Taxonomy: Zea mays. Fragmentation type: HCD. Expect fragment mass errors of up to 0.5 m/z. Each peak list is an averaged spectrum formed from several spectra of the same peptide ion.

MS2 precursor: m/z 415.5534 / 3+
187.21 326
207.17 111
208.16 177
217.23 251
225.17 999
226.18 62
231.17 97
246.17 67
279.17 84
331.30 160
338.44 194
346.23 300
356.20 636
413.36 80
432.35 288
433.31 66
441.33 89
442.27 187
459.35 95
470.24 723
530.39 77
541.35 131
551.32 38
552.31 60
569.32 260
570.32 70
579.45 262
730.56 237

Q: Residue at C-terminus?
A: It is lysine (K).

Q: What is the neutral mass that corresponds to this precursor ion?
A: M = (m/z − 1.00728) × 3 = 1243.638 Da.

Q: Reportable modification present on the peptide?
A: None to report.

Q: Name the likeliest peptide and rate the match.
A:
  SHMNVPFTLAK (99%)

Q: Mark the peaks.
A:
mz,ion
331.30,y3+
432.35,y4+
579.45,y5+
225.17,b2+
356.20,b3+
470.24,b4+
569.32,b5+
207.17,b2-H2O+
551.32,b5-H2O+
552.31,b5-NH3+
442.27,a4+
433.31,y4+ iso1

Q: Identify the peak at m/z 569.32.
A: The peak at m/z 569.32 is assigned to b5+, which represents the first 5 residues (SHMNV), charge 1+.

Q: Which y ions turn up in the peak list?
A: y3, y4 and y5.